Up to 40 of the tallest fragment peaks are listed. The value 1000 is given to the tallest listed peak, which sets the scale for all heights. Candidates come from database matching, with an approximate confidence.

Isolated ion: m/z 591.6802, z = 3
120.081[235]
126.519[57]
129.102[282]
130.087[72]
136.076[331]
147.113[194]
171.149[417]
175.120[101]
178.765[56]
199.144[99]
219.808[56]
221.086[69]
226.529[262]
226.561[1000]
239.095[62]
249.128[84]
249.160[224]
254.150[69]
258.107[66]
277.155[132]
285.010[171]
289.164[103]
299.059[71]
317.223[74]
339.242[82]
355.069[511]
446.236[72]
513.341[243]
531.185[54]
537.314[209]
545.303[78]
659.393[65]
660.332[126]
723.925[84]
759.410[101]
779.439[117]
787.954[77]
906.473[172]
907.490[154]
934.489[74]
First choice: VVQEALEQHLIPVGIK
Certainty: 90%
Runners-up: none found
Molecular formula: C81H137N21O23
Mass error: -0.5 ppm
Backbone bonds with an ion: 6 of 15
Protein: Transcription elongation factor Spt6 (FOMPIDRAFT_1024572, S8E185)
Protein positions: 690-705
Observed mass: 1772.019 Da
Annotated peaks: 147.113 is y1, 317.223 is y3, 513.341 is y5, 659.393 is y12++, 723.925 is y13++, 787.954 is y14++, 199.144 is b2, 129.102 is y1-H2O, 130.087 is y1-NH3, 779.439 is y14-NH3++, 171.149 is a2, 254.150 is internal-PVG
Likely co-fragmented peptide: YLFVDVPSSR/2 at m/z 591.81, with 175.120 is y1, 277.155 is b2, 446.236 is y4, 545.303 is y5, 660.332 is y6, 906.473 is y8

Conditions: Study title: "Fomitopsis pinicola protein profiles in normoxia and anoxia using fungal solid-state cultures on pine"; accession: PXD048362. Sample organism: Fomitopsis pinicola. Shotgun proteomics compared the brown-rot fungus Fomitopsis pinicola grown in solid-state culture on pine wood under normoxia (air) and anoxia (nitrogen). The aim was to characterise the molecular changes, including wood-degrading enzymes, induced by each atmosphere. Digested with trypsin. The instrument in this experiment was Orbitrap Exploris 480.